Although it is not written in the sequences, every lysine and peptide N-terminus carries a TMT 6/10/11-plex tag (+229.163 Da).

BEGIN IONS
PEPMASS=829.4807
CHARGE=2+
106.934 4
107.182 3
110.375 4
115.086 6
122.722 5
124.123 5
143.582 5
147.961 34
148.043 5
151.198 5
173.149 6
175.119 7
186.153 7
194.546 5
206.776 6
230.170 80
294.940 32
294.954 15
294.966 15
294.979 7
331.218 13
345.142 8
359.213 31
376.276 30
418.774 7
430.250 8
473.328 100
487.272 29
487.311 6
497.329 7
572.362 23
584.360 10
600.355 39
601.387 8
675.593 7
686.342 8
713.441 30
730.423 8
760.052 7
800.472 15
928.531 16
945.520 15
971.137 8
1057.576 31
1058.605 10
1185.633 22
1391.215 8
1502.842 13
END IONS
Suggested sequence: EAGLLSQEQPK
Confidence: almost certain, 99%
Mods: only the fixed ones; Calculated mass: 1656.9452 Da; Precursor mass error: +1.0 ppm; Intensity explained: 68%; Cleavages seen: 10 of 10; Source protein: Transmembrane protein 40 (TMEM40, A0A8C0TGR4); Location: 36-46; Protein's organism: Canis lupus; Neutral mass: 1656.947 Da
Peak assignments: 230.17 -> tag ion; 331.22 -> a1; 345.14 -> int(SQE); 359.21 -> b1; 376.28 -> y1; 430.25 -> b2; 473.33 -> y2; 487.27 -> b3; 572.36 -> a4; 584.36 -> y3-NH3; 600.36 -> b4; 601.39 -> y3; 713.44 -> b5; 730.42 -> y4; 800.47 -> b6; 928.53 -> b7; 945.52 -> y6; 1057.58 -> b8; 1058.61 -> y7; 1185.63 -> b9

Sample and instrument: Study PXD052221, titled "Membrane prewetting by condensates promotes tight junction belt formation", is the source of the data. Material from Canis lupus familiaris was analysed. Time-resolved APEX2 proximity proteomics of ZO-1 in MDCK-II cells after a calcium switch, to follow how tight junction composition changes during belt assembly. Samples are compared with the calcium-depleted state (time zero) using TMT10plex labelling. Experimental condition: strain: MDCK-II. Cleavage enzyme: trypsin. Spectra from Orbitrap Fusion Lumos.